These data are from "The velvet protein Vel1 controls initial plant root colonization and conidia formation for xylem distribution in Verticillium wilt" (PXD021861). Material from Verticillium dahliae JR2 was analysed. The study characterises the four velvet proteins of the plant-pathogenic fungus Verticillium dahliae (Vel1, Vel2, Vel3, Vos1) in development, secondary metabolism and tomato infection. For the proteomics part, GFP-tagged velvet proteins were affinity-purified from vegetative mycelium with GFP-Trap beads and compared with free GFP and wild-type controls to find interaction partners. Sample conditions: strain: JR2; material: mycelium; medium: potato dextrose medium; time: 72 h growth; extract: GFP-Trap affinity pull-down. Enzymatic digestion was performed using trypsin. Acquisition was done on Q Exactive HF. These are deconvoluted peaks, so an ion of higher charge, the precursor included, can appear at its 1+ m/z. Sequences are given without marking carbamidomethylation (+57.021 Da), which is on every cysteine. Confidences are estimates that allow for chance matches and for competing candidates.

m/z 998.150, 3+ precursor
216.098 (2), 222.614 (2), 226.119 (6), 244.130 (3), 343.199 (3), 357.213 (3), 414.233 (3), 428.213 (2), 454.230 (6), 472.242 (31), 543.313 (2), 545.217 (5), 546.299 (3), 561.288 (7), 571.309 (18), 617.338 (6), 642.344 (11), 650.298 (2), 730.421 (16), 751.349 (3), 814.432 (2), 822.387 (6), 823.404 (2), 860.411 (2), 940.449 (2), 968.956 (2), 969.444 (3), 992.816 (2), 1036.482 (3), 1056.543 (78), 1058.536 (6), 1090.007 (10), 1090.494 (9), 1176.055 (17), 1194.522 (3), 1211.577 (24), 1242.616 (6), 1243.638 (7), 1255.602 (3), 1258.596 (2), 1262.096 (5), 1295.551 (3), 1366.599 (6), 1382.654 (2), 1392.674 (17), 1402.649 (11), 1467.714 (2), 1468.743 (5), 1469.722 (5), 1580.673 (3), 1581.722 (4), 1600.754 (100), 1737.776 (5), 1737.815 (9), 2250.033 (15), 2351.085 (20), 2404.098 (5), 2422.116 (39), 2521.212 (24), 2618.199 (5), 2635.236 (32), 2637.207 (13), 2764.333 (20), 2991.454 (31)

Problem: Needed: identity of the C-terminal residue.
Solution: Arginine, R.

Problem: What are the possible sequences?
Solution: DLKDVATAGNQAAHPTGSSDPNDLAQATAR (confident, 99%)

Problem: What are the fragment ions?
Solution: 546.299 = y5, 617.338 = y6, 730.421 = y7, 1056.543 = y10, 1258.596 = y12, 1402.649 = y14, 1600.754 = y16, 1737.815 = y17, 940.449 = y19 2+, 1090.007 = y22 2+, 2250.033 = y23, 2351.085 = y24, 1176.055 = y24 2+, 2422.116 = y25, 1211.577 = y25 2+, 2521.212 = y26, 2764.333 = y28, 1382.654 = y28 2+, 357.213 = b3, 472.242 = b4, 571.309 = b5, 642.344 = b6, 814.432 = b8, 1392.674 = b14, 968.956 = b20 2+, 860.411 = y17-H2O 2+, 2404.098 = y25-H2O, 2618.199 = y27-H2O, 454.230 = b4-H2O, 543.313 = a5, 244.130 = internal-KD, 343.199 = internal-KDV, 414.233 = internal-KDVA, 428.213 = internal-DLAQ, 545.217 = internal-PTGSSD

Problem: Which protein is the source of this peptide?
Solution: Uncharacterized protein (BJF96_g1840, A0A2J8DXG3), residues 215 to 244.

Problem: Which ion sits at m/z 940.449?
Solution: That peak, m/z 940.449, is y19 2+: the last 19 residues (AAHPTGSSDPNDLAQATAR), charge 2+.